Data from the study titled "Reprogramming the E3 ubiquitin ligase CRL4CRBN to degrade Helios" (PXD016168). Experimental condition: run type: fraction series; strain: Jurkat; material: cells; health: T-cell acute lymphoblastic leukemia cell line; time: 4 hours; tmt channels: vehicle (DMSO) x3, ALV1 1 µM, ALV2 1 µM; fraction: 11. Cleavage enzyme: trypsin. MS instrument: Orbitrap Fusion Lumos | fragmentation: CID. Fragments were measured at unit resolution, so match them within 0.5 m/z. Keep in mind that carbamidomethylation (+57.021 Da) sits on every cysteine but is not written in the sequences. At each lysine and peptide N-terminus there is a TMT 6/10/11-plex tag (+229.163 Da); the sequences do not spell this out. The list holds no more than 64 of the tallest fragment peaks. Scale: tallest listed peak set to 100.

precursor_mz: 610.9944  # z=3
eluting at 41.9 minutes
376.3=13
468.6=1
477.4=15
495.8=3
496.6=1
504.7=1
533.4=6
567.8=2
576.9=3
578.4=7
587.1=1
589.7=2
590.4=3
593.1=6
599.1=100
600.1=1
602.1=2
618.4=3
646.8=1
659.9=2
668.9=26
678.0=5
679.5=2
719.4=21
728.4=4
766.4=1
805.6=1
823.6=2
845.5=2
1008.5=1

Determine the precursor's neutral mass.
Subtract 1.00728 from the m/z and multiply the result by 3: 1829.961 Da.

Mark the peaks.
y1	376.3
y2	477.4
y3	578.4
b4	590.4
b7	845.5
b8	1008.5
b9^2	533.4
b10^2	576.9
b12^2	678.0
b13^2	728.4
b8-H2O^2	495.8
b11-H2O^2	618.4
b12-H2O^2	668.9
b13-H2O^2	719.4

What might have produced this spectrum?
MASAPASYGSTTTK - very strong

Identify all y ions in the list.
y1, y2 and y3.

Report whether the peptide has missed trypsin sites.
No missed cleavages.

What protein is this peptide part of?
Sec1 family domain-containing protein 1 (SCFD1, Q8WVM8), residues 502 to 515.

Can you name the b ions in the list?
b4, b7, b8, b9, b10, b12 and b13.